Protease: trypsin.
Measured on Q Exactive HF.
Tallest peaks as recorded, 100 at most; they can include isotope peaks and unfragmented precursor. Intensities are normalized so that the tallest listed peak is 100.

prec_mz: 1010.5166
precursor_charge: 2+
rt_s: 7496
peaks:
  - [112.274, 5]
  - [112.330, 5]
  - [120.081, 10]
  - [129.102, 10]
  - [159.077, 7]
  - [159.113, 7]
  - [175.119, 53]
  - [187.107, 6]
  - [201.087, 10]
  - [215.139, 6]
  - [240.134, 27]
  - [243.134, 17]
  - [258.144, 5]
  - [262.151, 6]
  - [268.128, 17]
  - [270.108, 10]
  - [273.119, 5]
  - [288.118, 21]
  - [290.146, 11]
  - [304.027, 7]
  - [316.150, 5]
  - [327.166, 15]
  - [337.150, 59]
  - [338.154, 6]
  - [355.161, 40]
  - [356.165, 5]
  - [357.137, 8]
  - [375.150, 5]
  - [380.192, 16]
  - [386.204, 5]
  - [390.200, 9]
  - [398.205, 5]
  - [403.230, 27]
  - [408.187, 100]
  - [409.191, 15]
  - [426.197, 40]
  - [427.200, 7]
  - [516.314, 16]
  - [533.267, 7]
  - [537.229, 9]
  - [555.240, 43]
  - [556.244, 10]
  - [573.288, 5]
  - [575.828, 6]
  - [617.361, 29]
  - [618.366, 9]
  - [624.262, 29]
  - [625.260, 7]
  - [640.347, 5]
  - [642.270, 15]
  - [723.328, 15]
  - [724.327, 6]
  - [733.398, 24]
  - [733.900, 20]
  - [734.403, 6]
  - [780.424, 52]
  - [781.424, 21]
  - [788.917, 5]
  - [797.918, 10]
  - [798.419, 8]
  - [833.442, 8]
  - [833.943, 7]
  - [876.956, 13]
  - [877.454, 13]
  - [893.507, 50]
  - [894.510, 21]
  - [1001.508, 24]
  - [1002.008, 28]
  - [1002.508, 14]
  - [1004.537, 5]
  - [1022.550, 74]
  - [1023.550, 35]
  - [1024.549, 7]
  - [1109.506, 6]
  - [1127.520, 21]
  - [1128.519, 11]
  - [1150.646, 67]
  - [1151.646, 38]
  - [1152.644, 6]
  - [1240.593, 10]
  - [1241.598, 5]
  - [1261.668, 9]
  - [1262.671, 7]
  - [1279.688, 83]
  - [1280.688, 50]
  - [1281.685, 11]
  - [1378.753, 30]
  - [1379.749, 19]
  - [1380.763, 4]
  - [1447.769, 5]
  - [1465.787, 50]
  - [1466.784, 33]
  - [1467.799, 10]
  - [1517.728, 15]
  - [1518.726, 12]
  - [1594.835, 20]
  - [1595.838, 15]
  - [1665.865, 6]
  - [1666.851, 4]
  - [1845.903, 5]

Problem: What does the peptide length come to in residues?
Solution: A total of 18 residues.

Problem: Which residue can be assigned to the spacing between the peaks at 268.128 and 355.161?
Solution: The difference is 87.033, which corresponds to serine (S), residue mass 87.032.

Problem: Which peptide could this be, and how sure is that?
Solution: (pyro)-QGVSAESVEKEIYTILDR
Estimated probability: 0.99

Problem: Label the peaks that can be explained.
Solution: 159.08 [int(SA)]; 159.11 [int(VS-CO)]; 175.12 [y1]; 187.11 [int(VS)]; 201.09 [int(AE)]; 215.14 [int(TI)]; 240.13 [a3]; 243.13 [int(EI)]; 258.14 [int(EK)]; 268.13 [b3]; 270.11 [int(SAE-H2O)]; 273.12 [y2-NH3]; 288.12 [int(SAE)]; 290.15 [y2]; 316.15 [int(ESV)]; 327.17 [a4]; 337.15 [b4-H2O]; 338.15 [b4-H2O iso1]; 355.16 [b4]; 356.17 [b4 iso1]; 375.15 [int(SAES)]; 386.20 [y3-NH3]; 398.21 [a5]; 403.23 [y3]; 408.19 [b5-H2O]; 409.19 [b5-H2O iso1]; 426.20 [b5]; 427.20 [b5 iso1]; 516.31 [y4]; 537.23 [b6-H2O]; 555.24 [b6]; 556.24 [b6 iso1]; 575.83 [y9^2]; 617.36 [y5]; 618.37 [y5 iso1]; 624.26 [b7-H2O]; 625.26 [b7-H2O iso1]; 640.35 [y10^2]; 642.27 [b7]; 723.33 [b8-H2O]; 724.33 [b8-H2O iso1]; 733.40 [y12^2]; 733.90 [y12^2 iso1]; 734.40 [y12^2 iso2]; 780.42 [y6]; 781.42 [y6 iso1]; 788.92 [y13-H2O^2]; 797.92 [y13^2]; 798.42 [y13^2 iso1]; 833.44 [y14^2]; 833.94 [y14^2 iso1]; 876.96 [y15^2]; 877.45 [y15^2 iso1]; 893.51 [y7]; 894.51 [y7 iso1]; 1001.51 [p-H2O^2]; 1002.01 [p-H2O^2 iso1]; 1002.51 [p-H2O^2 iso2]; 1004.54 [y8-H2O]; 1022.55 [y8]; 1023.55 [y8 iso1]; 1024.55 [y8 iso2]; 1109.51 [b11-H2O]; 1127.52 [b11]; 1128.52 [b11 iso1]; 1150.65 [y9]; 1151.65 [y9 iso1]; 1152.64 [y9 iso2]; 1240.59 [b12]; 1241.60 [b12 iso1]; 1261.67 [y10-H2O]; 1262.67 [y10-H2O iso1]; 1279.69 [y10]; 1280.69 [y10 iso1]; 1281.69 [y10 iso2]; 1378.75 [y11]; 1379.75 [y11 iso1]; 1380.76 [y11 iso2]; 1447.77 [y12-H2O]; 1465.79 [y12]; 1466.78 [y12 iso1]; 1467.80 [y12 iso2]; 1594.84 [y13]; 1595.84 [y13 iso1]; 1665.87 [y14]; 1845.90 [b17]

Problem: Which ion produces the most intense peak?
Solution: The ion observed at m/z 408.187 is b5-H2O. It represents the first 5 residues (QGVSA), charge 1+ after loss of water.